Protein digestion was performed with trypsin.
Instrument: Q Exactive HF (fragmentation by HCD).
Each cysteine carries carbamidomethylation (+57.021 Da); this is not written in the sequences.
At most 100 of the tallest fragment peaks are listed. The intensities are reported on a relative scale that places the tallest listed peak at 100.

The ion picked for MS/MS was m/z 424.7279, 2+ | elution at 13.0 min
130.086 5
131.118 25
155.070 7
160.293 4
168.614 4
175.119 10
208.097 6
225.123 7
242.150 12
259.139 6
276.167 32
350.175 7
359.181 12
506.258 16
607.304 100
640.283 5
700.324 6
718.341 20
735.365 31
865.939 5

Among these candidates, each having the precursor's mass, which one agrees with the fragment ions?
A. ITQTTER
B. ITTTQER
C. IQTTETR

The answer is C. In terms of matched b and y ions, the counts are 3 for A, 2 for B and 6 for C.

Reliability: very strong
Peak annotations: {"175.119": "y1", "276.167": "y2", "506.258": "y4", "607.304": "y5", "735.365": "y6", "242.150": "b2", "259.139": "y2-NH3", "718.341": "y6-NH3", "359.181": "y6-H2O++", "225.123": "b2-NH3"}